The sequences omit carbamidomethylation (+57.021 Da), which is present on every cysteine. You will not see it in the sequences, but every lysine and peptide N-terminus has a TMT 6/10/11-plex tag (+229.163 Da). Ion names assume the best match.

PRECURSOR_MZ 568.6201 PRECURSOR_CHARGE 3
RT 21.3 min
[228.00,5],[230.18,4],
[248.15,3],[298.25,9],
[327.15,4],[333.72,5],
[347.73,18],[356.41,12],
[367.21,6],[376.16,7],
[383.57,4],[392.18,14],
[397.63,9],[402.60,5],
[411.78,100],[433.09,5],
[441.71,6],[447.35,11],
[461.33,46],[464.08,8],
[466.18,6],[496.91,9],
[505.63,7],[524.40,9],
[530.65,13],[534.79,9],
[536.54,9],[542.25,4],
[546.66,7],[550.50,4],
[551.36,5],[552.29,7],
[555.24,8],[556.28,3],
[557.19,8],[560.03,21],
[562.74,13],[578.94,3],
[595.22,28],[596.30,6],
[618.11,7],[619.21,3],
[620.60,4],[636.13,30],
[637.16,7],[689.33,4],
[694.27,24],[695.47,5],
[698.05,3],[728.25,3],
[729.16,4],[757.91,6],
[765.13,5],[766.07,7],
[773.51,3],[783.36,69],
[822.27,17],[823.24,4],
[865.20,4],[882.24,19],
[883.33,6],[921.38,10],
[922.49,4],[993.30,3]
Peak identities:
327.15	y3
464.08	y4
636.13	y6
783.36	y7
392.18	y7++
882.24	y8
441.71	y8++
555.24	y10++
367.21	b1
466.18	b2
595.22	b3
298.25	b3++
694.27	b4
347.73	b4++
822.27	b5
411.78	b5++
921.38	b6
461.33	b6++
534.79	b7++
689.33	b10++
757.91	b11++
618.11	y6-H2O
993.30	y9-NH3
562.74	parent-H2O+++
596.30	b3 13C
619.21	y6-H2O 13C
637.16	y6 13C
823.24	b5 13C
883.33	y8 13C
922.49	b6 13C
Candidate: HVEVQVFGDHHGN - 0.99
Modified residues: only the fixed ones
Elemental formula: C72[13C]4H111N22[15N]O22
Calculated monoisotopic mass: 1702.8379 Da
Intensity explained: 70%
Bond coverage: 10 of 12
Protein match: Methylcrotonoyl-CoA carboxylase subunit alpha, mitochondrial (MCCC1, Q96RQ3)
Protein's organism: Homo sapiens
Precursor neutral mass: 1702.838 Da

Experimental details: Sample species: Homo sapiens. Sample conditions: material: cells (streptavidin-enriched proximity-labeled proteins); genotype: doxycycline-inducible AT1R-APEX overexpression; extract: biotin-streptavidin enrichment; method: TMT multiplexed labeling, Orbitrap. Enzyme used for proteolysis: trypsin. The spectra were recorded with CID fragmentation. MS2 resolution: low (0.5 m/z tolerance).